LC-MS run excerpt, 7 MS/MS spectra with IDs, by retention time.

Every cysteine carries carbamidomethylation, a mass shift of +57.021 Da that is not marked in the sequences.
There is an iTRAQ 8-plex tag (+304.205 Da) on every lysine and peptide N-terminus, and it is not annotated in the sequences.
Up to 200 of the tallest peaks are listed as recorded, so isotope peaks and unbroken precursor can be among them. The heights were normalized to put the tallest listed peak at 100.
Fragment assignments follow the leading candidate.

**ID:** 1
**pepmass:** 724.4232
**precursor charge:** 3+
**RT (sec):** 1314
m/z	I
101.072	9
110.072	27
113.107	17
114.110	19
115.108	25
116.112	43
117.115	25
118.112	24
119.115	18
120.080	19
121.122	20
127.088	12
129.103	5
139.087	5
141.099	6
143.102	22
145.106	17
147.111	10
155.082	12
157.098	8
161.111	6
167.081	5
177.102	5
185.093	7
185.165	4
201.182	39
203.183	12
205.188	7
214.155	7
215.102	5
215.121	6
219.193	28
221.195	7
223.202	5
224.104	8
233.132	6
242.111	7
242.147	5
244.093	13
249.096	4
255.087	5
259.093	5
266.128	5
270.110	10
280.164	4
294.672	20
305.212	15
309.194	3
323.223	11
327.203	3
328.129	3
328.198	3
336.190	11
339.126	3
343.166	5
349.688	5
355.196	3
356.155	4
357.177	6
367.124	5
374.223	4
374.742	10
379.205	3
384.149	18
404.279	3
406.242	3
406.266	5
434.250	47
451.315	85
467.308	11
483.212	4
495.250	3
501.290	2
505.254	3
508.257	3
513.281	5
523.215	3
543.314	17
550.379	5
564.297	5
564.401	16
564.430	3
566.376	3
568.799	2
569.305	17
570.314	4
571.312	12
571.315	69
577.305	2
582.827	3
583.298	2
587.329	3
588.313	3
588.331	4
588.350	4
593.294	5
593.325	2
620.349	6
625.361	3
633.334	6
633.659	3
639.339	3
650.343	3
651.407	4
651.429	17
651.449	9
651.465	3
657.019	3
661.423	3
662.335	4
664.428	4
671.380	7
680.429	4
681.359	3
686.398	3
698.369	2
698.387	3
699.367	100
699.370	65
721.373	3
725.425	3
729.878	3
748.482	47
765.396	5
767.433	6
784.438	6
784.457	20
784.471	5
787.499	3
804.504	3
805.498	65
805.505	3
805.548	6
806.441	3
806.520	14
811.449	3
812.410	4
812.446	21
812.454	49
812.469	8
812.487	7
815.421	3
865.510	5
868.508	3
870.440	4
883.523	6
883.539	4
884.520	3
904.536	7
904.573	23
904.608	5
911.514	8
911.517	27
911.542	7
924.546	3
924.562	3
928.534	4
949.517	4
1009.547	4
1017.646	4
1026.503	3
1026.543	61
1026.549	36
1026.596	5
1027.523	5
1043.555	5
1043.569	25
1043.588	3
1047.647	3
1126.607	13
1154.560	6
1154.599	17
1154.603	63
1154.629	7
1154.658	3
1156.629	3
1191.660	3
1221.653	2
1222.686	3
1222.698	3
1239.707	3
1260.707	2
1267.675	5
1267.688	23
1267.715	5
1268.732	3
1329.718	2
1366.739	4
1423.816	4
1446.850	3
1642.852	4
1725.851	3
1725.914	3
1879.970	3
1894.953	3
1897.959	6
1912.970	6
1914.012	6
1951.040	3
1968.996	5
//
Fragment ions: y1 +K (451.315) | y2 +L (564.401) | y3 +S (651.429) | y4 +P (748.482) | y4²⁺ (374.742) | y5 +G (805.498) | y6 +V (904.573) | y7 +L (1017.646) | b1 +E (434.250) | b2 +H (571.315) | b3 +Q (699.370) | b4 +I (812.454) | b5 +V (911.517) | b6 +D (1026.549) | b7 +Q (1154.603) | b8 +L (1267.688) | b9 +V (1366.739) | y5-H2O (787.499) | b3-H2O (681.359) | b7-H2O²⁺ (568.799) | a2 (543.314) | a3 (671.380) | a4 (784.457) | a5 (883.523) | a7 (1126.607) | internal GP (155.082) | internal QI-CO (214.155) | internal VD (215.102) | internal GPS (242.111) | internal QI (242.147) | internal DQ (244.093) | internal GPSL (355.196) | internal DQL (357.177) | internal HQI (379.205) | imm H (110.072) | cleaved tag (305.212) | reporter (113.107) | reporter (114.110) | reporter (115.108) | reporter (116.112) | reporter (117.115) | reporter (118.112) | reporter (119.115) | reporter (121.122) | a5 isotope (884.520)
Peptide matches:
  EHQIVDQLVGPSLK (very high)
Stretches of unproven order: none

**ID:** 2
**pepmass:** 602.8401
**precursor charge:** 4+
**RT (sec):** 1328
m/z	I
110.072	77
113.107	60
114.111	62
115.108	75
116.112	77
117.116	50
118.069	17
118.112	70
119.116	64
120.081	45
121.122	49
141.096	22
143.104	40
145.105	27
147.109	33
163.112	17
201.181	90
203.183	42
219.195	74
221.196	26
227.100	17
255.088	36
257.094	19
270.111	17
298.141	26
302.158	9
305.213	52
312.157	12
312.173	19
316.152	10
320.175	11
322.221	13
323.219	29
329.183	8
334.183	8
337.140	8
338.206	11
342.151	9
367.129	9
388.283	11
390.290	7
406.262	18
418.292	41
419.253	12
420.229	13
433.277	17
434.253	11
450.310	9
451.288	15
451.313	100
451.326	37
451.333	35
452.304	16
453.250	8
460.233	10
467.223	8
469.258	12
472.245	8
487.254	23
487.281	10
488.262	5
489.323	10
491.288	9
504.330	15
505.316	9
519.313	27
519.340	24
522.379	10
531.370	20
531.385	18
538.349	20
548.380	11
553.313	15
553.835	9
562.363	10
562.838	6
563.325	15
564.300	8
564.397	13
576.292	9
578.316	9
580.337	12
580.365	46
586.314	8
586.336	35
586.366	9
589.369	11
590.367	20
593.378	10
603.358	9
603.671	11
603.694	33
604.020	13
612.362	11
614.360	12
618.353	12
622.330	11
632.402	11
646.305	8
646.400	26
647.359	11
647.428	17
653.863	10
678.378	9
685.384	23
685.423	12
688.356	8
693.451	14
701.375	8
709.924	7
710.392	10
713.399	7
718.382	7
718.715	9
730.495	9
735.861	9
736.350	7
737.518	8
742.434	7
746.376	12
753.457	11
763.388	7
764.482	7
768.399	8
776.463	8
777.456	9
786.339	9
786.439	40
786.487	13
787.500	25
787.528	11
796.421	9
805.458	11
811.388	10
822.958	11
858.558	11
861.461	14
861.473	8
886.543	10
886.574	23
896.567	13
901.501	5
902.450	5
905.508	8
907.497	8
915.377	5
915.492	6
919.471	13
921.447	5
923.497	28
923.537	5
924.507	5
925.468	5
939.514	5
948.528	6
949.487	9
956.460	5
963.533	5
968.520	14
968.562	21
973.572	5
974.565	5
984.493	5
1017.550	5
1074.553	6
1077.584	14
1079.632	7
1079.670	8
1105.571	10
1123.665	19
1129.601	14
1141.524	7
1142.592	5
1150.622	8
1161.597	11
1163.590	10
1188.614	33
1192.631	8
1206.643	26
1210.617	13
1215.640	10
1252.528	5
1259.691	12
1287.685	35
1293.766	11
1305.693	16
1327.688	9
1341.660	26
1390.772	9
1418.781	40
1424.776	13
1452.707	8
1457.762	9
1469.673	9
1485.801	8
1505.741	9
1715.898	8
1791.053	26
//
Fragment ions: y1 +K (451.313) | y2 +E (580.365) | y3 +L (693.451) | y4 +A (764.482) | b1 +T (406.262) | b2 +I (519.340) | b4 +AY (753.457) | b6 +TN (968.520) | b8 +HT (1206.643) | b9 +V (1305.693) | b10 +L (1418.781) | b12²⁺ +PE (822.958) | b13 +A (1715.898) | y2-NH3 (563.325) | y6-NH3²⁺ (487.281) | y13-NH3²⁺ (901.501) | b8-H2O (1188.614) | b9-H2O (1287.685) | b10-NH3²⁺ (701.375) | internal PEA (298.141) | imm H (110.072) | cleaved tag (305.213) | reporter (113.107) | reporter (114.111) | reporter (115.108) | reporter (116.112) | reporter (117.116) | reporter (118.112) | reporter (119.116) | reporter (121.122)
Peptide matches:
  TIAYTNHTVLPEALEK (very high)
Stretches of unproven order: A3-Y4, T5-N6, H7-T8, P11-E12

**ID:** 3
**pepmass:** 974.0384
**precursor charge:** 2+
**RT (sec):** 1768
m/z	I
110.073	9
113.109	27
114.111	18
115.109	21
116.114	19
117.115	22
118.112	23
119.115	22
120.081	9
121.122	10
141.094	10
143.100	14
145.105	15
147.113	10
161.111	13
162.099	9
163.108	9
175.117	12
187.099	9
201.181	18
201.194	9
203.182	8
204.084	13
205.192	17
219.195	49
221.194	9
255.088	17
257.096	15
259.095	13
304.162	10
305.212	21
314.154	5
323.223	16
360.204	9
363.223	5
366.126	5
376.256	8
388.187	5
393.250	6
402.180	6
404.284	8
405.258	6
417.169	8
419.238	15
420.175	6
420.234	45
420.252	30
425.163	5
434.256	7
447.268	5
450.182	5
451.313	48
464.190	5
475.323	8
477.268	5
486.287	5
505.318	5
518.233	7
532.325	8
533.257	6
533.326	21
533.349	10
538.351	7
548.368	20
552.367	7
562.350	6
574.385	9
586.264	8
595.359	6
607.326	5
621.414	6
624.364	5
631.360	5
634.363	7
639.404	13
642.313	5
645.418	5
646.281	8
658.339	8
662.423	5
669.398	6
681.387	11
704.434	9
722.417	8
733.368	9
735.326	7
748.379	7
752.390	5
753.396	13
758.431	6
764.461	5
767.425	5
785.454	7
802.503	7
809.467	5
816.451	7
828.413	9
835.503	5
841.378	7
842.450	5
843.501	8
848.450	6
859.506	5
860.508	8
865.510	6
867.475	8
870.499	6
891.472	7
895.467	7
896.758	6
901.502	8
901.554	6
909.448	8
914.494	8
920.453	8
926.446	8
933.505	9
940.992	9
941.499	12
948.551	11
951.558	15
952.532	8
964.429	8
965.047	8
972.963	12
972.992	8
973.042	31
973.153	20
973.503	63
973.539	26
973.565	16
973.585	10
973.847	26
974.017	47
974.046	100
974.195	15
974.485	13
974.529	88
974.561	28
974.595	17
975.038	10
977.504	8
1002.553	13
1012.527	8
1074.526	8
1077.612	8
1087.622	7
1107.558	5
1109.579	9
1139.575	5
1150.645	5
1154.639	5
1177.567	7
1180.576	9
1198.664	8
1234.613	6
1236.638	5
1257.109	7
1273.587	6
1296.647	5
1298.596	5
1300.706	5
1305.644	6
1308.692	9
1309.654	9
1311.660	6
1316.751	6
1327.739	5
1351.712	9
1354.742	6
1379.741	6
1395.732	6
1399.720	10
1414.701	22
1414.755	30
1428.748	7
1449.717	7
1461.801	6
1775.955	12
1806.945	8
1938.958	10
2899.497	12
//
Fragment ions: y1 +K (451.313) | y2 +T (552.367) | y3 +S (639.404) | y9 (1414.755) | b1 +D (420.234) | b2 +I (533.326) | b4 +PW (816.451) | b8 (1308.692) | b9 +S (1395.732) | parent-H2O²⁺ (965.047) | cleaved tag (305.212) | reporter (113.109) | reporter (114.111) | reporter (115.109) | reporter (116.114) | reporter (117.115) | reporter (118.112) | reporter (119.115) | reporter (121.122)
Peptide matches:
  DIPWETYVSTK (very high)
Stretches of unproven order: P3-W4, E5-V8

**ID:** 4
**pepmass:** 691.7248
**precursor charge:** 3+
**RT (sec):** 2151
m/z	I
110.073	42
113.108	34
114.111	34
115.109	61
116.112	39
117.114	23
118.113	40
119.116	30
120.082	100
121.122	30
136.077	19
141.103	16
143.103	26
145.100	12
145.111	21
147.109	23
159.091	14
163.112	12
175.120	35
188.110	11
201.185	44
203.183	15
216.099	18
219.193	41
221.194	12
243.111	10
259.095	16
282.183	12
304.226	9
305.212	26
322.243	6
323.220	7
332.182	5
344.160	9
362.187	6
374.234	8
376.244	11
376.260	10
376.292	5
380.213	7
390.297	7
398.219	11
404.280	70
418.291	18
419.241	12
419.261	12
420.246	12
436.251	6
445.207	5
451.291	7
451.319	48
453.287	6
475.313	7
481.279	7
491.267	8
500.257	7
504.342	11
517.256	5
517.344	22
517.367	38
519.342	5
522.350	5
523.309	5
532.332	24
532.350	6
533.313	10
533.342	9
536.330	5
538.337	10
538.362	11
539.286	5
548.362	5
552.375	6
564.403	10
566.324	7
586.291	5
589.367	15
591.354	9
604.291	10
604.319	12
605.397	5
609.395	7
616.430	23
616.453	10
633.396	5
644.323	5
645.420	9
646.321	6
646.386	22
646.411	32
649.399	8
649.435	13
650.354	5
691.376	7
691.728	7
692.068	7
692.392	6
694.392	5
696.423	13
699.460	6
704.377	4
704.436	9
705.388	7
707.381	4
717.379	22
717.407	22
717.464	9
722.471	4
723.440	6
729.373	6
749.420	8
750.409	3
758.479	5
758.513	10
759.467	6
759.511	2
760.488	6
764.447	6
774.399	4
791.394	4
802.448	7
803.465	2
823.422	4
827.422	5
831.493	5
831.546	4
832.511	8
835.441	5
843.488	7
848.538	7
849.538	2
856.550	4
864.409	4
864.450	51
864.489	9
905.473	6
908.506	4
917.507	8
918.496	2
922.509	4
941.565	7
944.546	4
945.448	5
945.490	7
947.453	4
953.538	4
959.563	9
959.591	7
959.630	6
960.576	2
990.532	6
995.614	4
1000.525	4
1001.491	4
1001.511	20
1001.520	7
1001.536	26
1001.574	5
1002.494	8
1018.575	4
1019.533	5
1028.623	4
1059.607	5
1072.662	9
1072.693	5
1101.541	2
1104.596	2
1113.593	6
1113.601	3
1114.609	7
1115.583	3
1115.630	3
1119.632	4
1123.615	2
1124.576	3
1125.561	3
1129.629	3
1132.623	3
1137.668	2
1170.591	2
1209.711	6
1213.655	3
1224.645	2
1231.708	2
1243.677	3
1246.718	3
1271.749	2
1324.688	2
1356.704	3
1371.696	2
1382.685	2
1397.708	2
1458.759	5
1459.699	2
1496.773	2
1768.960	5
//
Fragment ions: y1 +R (175.120) | y5 (604.291) | y6 +L (717.379) | y7 +F (864.450) | y8 +H (1001.520) | y9 +L (1114.609) | y11 +NQ (1356.704) | y12²⁺ +T (729.373) | y14²⁺ +LV (835.441) | b1 +V (404.280) | b2 +L (517.367) | b3 +V (616.430) | b6 +TNQ (959.591) | b7 +L (1072.662) | b8 +H (1209.711) | y5-H2O (586.291) | y10-H2O (1224.645) | b4-H2O (699.460) | b6-H2O (941.565) | a1 (376.292) | parent³⁺ (691.728) | internal LHF (398.219) | imm H (110.073) | cleaved tag (305.212) | reporter (113.108) | reporter (114.111) | reporter (115.109) | reporter (116.112) | reporter (117.114) | reporter (118.113) | reporter (119.116) | reporter (121.122) | parent³⁺ isotope (692.068)
Peptide matches:
  VLVTNQLHFLSQVDR (very high)
Stretches of unproven order: N5-Q6, S11-D14

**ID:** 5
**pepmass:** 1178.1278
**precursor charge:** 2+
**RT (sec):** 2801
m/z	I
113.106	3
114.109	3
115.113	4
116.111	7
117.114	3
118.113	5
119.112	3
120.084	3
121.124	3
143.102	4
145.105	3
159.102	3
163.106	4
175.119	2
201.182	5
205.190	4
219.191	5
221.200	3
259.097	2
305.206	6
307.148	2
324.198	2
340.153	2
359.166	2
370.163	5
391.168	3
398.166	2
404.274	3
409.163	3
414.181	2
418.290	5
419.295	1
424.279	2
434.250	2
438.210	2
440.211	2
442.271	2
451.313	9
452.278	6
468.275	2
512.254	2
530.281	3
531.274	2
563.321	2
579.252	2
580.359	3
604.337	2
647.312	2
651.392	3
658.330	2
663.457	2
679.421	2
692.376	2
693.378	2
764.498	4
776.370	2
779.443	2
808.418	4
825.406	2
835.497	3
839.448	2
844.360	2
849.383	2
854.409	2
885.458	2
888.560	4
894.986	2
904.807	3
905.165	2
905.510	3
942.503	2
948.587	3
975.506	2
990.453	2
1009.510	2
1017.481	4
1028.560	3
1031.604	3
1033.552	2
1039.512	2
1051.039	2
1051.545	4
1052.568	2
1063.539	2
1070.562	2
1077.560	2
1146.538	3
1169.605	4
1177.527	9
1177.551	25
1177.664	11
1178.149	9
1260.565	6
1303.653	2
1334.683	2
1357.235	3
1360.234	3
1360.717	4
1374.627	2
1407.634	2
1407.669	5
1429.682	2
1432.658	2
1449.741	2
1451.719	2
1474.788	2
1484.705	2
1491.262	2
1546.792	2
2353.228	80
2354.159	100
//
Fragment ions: y1 +K (451.313) | y2 +E (580.359) | y3 +A (651.392) | y6 +IAL (948.587) | b1 +F (452.278) | b5 (854.409) | b6 +Y (1017.481) | b7 +E (1146.538) | b8 +N (1260.565) | b9 +F (1407.634) | y2-NH3 (563.321) | a1 (424.279) | parent-NH3²⁺ (1169.605) | reporter (113.106) | reporter (114.109) | reporter (115.113) | reporter (116.111) | reporter (117.114) | reporter (118.113) | reporter (119.112)
Peptide matches:
  FSGEEYENFIALAEK (high)
Stretches of unproven order: S2-E5, I10-L12

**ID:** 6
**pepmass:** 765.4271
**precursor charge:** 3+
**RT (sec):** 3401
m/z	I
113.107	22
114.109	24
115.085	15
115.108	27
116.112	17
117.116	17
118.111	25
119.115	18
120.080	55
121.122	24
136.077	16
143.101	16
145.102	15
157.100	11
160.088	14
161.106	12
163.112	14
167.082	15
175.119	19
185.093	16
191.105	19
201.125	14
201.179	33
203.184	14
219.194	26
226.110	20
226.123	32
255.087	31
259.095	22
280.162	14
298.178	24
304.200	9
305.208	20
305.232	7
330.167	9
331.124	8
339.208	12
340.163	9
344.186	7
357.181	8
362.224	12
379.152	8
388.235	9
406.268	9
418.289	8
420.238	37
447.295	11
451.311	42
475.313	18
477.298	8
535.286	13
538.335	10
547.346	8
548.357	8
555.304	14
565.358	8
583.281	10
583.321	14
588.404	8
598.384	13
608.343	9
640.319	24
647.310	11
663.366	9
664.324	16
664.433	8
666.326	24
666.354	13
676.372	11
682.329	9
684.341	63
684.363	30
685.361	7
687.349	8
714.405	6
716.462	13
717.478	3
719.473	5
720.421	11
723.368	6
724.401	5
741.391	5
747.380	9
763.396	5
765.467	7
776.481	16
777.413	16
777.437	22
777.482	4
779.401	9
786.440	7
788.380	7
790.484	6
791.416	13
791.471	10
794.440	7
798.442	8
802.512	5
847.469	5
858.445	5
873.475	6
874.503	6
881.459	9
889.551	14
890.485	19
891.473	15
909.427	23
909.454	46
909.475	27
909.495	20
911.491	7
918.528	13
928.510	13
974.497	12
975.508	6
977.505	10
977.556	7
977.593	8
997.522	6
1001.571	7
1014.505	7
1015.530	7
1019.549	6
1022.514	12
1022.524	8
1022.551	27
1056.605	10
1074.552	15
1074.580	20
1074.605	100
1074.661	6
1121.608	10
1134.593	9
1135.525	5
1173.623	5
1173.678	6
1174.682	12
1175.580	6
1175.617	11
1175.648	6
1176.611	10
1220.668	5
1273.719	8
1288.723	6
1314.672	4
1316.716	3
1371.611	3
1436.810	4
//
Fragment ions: y1 +R (175.119) | y3 +VN (388.235) | y6 +LEF (777.437) | y8 +SI (977.556) | y9 +P (1074.605) | y10 +V (1173.678) | b1 +D (420.238) | b3 +YT (684.341) | b5 +PQ (909.454) | b6 +L (1022.551) | b7 +V (1121.608) | b8 +V (1220.668) | y5-NH3 (647.310) | y7-NH3 (873.475) | y9-H2O (1056.605) | b3-H2O (666.354) | b4-H2O (763.396) | a2 (555.304) | internal PSI (298.178) | imm Y (136.077) | reporter (113.107) | reporter (114.109) | reporter (115.108) | reporter (116.112) | reporter (117.116) | reporter (118.111) | reporter (119.115) | reporter (121.122)
Peptide matches:
  DYTPQLVVPSILEFVNR (very high)
Stretches of unproven order: Y2-T3, P4-Q5, S10-I11, L12-F14, V15-N16

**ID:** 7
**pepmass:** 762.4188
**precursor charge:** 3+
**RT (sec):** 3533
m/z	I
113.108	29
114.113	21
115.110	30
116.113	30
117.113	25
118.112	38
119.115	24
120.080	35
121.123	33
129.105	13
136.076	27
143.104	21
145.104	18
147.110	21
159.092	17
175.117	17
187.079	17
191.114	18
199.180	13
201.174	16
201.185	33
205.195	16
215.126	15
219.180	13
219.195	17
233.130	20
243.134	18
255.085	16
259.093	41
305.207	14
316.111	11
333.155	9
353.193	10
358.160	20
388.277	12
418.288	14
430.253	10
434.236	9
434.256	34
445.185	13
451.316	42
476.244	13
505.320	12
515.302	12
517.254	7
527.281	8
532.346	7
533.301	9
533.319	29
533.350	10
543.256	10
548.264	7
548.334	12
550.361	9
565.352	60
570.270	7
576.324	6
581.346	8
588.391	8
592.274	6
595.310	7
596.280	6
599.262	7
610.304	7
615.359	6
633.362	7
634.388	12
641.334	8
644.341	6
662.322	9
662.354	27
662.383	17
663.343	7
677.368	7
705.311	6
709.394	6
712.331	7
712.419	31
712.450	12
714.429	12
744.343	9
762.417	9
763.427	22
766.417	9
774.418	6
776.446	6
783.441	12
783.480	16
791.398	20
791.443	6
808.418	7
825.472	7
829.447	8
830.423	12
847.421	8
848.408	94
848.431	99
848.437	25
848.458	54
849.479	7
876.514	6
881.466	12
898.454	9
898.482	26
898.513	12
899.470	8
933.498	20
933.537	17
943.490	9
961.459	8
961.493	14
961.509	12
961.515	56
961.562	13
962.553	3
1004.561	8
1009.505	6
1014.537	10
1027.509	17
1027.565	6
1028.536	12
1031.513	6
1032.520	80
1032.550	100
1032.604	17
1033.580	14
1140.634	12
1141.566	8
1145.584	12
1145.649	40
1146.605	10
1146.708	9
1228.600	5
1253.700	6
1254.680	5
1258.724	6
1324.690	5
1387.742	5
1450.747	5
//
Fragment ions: y1 +K (451.316) | y2 +N (565.352) | y3 +F (712.419) | y4 +A (783.480) | y5 +D (898.482) | y7 +LE (1140.634) | y8 +L (1253.700) | b1 +E (434.256) | b2 +V (533.319) | b3 +E (662.354) | b4 +E (791.398) | b5 +G (848.431) | b6 +L (961.515) | b7 +A (1032.550) | b8 +L (1145.649) | b9 +L (1258.724) | b10 +E (1387.742) | y2-NH3 (548.334) | y5-NH3 (881.466) | y6-H2O (1009.505) | b2-H2O (515.302) | b3-H2O (644.341) | b5-H2O (830.423) | b6-H2O (943.490) | b7-H2O (1014.537) | a2 (505.320) | parent³⁺ (762.417) | internal EEG (316.111) | internal AFN (333.155) | internal VEE (358.160) | reporter (113.108) | reporter (114.113) | reporter (115.110) | reporter (116.113) | reporter (117.113) | reporter (118.112) | reporter (119.115) | reporter (121.123)
Peptide matches:
  EVEEGLALLEDAFNK (very high)
Stretches of unproven order: none

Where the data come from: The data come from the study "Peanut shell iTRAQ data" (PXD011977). The material is from Arachis hypogaea. Conditions of this sample: run type: fraction series; material: shell; extract: high-pH reversed-phase peptide fraction; itraq channels: mixed treatment conditions. Enzyme used for proteolysis: trypsin. Spectra from TripleTOF 5600.